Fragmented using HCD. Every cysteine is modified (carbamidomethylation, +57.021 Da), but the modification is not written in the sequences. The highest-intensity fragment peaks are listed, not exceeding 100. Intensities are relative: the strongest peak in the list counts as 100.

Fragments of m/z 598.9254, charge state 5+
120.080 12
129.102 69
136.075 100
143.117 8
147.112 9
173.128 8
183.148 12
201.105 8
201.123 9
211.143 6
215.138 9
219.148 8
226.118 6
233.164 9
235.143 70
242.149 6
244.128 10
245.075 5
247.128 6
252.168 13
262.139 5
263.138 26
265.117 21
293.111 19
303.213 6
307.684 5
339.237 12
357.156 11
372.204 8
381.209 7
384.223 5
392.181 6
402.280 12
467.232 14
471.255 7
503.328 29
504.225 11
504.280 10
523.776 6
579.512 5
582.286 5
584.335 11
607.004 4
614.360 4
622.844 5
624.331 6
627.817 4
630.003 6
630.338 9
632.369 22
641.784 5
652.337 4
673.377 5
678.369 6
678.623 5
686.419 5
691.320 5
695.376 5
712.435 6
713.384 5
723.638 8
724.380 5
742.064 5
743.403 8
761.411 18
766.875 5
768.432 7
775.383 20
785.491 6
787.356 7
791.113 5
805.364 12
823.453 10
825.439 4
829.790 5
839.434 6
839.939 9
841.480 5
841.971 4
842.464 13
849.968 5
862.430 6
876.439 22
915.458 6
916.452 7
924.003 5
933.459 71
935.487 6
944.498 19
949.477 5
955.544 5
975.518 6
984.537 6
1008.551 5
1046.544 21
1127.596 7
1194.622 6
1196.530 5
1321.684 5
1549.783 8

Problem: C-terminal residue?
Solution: K, lysine.

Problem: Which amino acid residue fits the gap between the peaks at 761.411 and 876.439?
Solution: The spacing of 115.028 matches aspartate (D), whose residue mass is 115.027.

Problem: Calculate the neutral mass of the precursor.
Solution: It is 2989.591 Da, since (m/z − 1.00728) × 5 gives that value.

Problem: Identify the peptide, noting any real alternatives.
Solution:
- VYELDKNLKPIKPMQFLGDEETVRK (prob. 0.99)

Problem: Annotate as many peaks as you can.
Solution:
immonium F	120.08
y1-H2O	129.10
immonium Y	136.08
y1	147.11
TV-CO internal	173.13
PI-CO internal	183.15
TV internal	201.12
PI internal	211.14
a2	235.14
DK internal	244.13
DE internal	245.08
y4++	252.17
b2	263.14
YE-CO internal	265.12
YE internal	293.11
y2	303.21
y5-H2O++	307.68
LKP internal	339.24
PMQ internal	357.16
y6-H2O++	372.20
y6++	381.21
b3	392.18
y3	402.28
y8++	467.23
LDKN internal	471.26
y4	503.33
PMQF internal	504.23
y9++	523.78
y5-H2O	614.36
y16+++	630.00
y16+++ iso1	630.34
y5	632.37
y11-H2O++	652.34
y6-H2O	743.40
y6	761.41
y13-NH3++	766.88
y13++	775.38
y20+++	791.11
y14++	839.43
y14++ iso1	839.94
b7	862.43
y7	876.44
y8-H2O	915.46
y8	933.46
y16-H2O++	935.49
y16++	944.50
b8	975.52
y17++	1008.55
y9	1046.54

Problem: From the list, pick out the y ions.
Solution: y1, y2, y3, y4, y5, y6, y7, y8, y9, y13, y14, y16, y17 and y20.

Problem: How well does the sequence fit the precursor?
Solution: Using the theoretical m/z of 598.9262, one obtains an error of -1.4 ppm.